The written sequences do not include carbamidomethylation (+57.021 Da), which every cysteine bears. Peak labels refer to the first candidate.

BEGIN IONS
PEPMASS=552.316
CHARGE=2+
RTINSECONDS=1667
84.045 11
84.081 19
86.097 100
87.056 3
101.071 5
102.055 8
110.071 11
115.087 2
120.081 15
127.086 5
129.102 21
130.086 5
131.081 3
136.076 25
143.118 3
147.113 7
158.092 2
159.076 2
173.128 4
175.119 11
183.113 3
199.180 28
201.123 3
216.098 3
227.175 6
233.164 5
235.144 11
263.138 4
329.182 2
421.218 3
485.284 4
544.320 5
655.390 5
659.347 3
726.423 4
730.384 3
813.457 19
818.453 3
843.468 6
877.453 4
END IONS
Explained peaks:
| m/z | ion |
|---|---|
| 84.045 | immonium Q-NH3 |
| 86.097 | immonium L/I |
| 101.071 | immonium Q |
| 158.092 | y1-NH3 |
| 175.119 | y1 |
| 199.180 | a2 |
| 216.098 | int(SAG) |
| 227.175 | b2 |
| 329.182 | int(ISAG) |
| 485.284 | y4-CH4SO |
| 655.390 | y6-CH4SO |
| 726.423 | y7-CH4SO |
| 813.457 | y8-CH4SO |
| 877.453 | y8 |
Peptide: LISAGIVQM(ox)R, 60%; else something else, 40%
Measured neutral mass: 1102.617 Da
Probable co-eluting peptide: YVLADAQVAR, charge 2, m/z 553.30; its peaks: b2 263.138, y5 544.320, y6 659.347, y7 730.384, y8 843.468

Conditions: The protease used was trypsin. Ion dissociation was performed by HCD.